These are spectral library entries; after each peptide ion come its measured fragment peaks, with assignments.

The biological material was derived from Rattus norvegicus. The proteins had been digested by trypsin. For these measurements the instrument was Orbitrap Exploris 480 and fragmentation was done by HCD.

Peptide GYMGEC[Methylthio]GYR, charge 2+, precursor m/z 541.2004
110.069 7
120.078 13
122.007 4
124.003 5
129.100 12
130.062 5
130.084 3
136.073 37 Y immonium
136.087 3
145.097 4
147.110 5
150.055 12
155.081 3
158.090 4 y1-NH3
167.028 5
169.023 5
173.092 5
175.119 17 y1
189.069 4 internal-MG
193.097 81 a2
193.117 4
193.128 3
201.124 3
207.113 5
221.092 29 b2
222.092 3
235.108 5
267.116 3
278.063 4
280.059 6
288.203 27
395.204 6 y3
422.716 6
431.155 3 y7^2
486.264 4
513.275 3
544.201 21 y4
545.303 3
585.299 3
592.283 3
614.325 11
658.393 4
659.393 6
673.241 11 y5
729.433 4
730.266 100 y6
730.421 8
732.263 4
733.355 8
734.345 3
761.393 8
795.412 3
800.468 7
801.466 16
803.472 9
818.421 4
834.444 5
844.438 7
846.435 4
861.304 65 y7
862.281 18
862.468 5
905.476 5
933.472 7
Chance of being right: 0.99